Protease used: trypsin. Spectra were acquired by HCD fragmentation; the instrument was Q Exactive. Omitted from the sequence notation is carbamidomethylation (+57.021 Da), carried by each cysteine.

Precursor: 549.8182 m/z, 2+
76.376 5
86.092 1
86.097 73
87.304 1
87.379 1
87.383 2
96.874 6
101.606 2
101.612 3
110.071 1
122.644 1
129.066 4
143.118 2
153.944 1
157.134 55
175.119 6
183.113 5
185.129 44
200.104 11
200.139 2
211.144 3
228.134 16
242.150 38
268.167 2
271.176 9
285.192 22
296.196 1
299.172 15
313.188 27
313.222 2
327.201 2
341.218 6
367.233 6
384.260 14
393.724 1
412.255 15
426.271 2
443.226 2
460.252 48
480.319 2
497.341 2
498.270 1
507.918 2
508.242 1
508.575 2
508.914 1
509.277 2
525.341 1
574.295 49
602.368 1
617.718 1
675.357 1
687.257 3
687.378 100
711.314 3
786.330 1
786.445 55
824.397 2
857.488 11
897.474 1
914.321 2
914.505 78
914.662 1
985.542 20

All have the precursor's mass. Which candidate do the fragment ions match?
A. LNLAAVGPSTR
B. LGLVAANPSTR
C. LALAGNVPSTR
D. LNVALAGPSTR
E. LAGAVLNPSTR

The answer is LAGAVLNPSTR, option E.

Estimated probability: 0.99
Annotation: 687.378 (y6), 914.505 (y9), 86.097 (L/I immonium), 786.445 (y7), 157.134 (a2), 574.295 (y5), 460.252 (y4), 185.129 (b2), 242.150 (b3), 313.188 (b4), 285.192 (a4), 985.542 (y10), 228.134 (internal-LN), 299.172 (internal-AGAV), 412.255 (b5), 384.260 (a5), 857.488 (y8), 200.104 (internal-AGA), 175.119 (y1), 341.218 (internal-GAVL), 129.066 (internal-AG), 327.201 (internal-VLN), 200.139 (internal-LN-CO), 443.226 (y4-NH3), 497.341 (a6), 393.724 (y7^2), 897.474 (y9-NH3), 525.341 (b6)